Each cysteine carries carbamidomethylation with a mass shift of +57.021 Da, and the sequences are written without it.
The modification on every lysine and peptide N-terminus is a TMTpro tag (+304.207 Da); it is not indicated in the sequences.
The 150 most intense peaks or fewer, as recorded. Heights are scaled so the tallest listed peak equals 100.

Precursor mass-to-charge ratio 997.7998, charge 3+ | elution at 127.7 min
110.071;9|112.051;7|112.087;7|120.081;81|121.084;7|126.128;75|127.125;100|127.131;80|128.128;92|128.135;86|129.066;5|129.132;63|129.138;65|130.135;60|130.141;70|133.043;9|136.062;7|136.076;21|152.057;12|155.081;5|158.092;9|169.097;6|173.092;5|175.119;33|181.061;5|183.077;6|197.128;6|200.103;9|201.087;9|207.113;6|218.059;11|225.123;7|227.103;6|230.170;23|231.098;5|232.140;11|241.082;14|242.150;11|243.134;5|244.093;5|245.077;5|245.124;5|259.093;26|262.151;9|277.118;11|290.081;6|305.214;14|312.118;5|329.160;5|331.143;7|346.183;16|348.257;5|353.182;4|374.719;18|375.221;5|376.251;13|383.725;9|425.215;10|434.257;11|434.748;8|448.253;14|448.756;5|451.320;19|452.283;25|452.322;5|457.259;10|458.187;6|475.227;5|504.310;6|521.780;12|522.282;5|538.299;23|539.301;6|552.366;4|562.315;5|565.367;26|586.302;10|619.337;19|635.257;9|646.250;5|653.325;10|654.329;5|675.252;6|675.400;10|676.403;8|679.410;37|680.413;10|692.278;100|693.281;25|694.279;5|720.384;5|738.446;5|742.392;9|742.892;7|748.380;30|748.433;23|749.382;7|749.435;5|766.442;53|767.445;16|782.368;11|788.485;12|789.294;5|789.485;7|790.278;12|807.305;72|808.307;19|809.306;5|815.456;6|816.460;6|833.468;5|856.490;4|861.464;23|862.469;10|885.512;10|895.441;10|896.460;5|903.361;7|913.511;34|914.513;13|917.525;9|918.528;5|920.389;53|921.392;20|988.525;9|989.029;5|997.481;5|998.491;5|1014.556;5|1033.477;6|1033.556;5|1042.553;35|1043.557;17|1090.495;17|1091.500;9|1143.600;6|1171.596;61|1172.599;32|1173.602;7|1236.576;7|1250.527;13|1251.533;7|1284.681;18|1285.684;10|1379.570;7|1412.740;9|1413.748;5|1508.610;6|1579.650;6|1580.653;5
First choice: FLNSFEELQAEECGILN(deam)GCENGR - 99%
Mods: deamidation on N17
Precursor mass error: +2.2 ppm
Bond coverage: 22 of 22
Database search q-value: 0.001
Protein match: Latent-transforming growth factor beta-binding protein 1 (LTBP1, Q14766)
Location: 1613-1635
Measured neutral mass: 2990.378 Da
Order taken from the database: none
Labelled peaks: 112.087 -> Imm-R-NH3, 120.081 -> Imm-F, 121.084 -> Imm-F iso1, 126.128 -> tag reporter, 127.125 -> tag reporter, 127.131 -> tag reporter, 128.128 -> tag reporter, 128.135 -> tag reporter, 129.132 -> tag reporter, 129.138 -> tag reporter, 130.135 -> tag reporter, 130.141 -> tag reporter, 133.043 -> Imm-C(cam), 158.092 -> y(1)-NH3, 173.092 -> internal-AE-CO, 175.119 -> y(1), 183.077 -> internal-AE-H2O, 200.103 -> internal-QA, 201.087 -> internal-AE, 218.059 -> internal-CG, 225.123 -> internal-EL-H2O, 231.098 -> internal-EE-CO, 232.140 -> y(2), 241.082 -> internal-EE-H2O, 242.150 -> internal-LQ, 243.134 -> internal-EL, 244.093 -> internal-EN, 259.093 -> internal-EE, 277.118 -> internal-FE, 290.081 -> internal-EC, 305.214 -> cleaved tag, 329.160 -> y(3)-NH3, 331.143 -> internal-CGI, 346.183 -> y(3), 452.283 -> b(1), 458.187 -> internal-QAEE, 475.227 -> y(4), 565.367 -> b(2), 635.257 -> y(5), 675.252 -> y(6)-NH3, 679.410 -> b(3), 680.413 -> b(3) iso1, 692.278 -> y(6), 693.281 -> y(6) iso1, 694.279 -> y(6) iso2, 738.446 -> a(4), 748.433 -> b(4)-H2O, 749.435 -> b(4)-H2O iso1, 766.442 -> b(4), 767.445 -> b(4) iso1, 789.294 -> y(7)-H2O, 790.278 -> y(7)-NH3, 807.305 -> y(7), 808.307 -> y(7) iso1, 809.306 -> y(7) iso2, 885.512 -> a(5), 903.361 -> y(8)-NH3, 913.511 -> b(5), 914.513 -> b(5) iso1, 920.389 -> y(8), 921.392 -> y(8) iso1, 1014.556 -> a(6), 1033.477 -> y(9), 1042.553 -> b(6), 1043.557 -> b(6) iso1, 1090.495 -> y(10), 1091.500 -> y(10) iso1, 1143.600 -> a(7), 1171.596 -> b(7), 1172.599 -> b(7) iso1, 1173.602 -> b(7) iso2, 1250.527 -> y(11), 1251.533 -> y(11) iso1, 1284.681 -> b(8), 1285.684 -> b(8) iso1, 1379.570 -> y(12), 1412.740 -> b(9), 1413.748 -> b(9) iso1, 1508.610 -> y(13), 1579.650 -> y(14), 1580.653 -> y(14) iso1

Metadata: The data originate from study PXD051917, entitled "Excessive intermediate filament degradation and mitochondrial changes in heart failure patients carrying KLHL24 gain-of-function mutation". The sample was taken from Homo sapiens. Proteins were digested with trypsin. MS/MS on Orbitrap Exploris 480, fragmentation by HCD.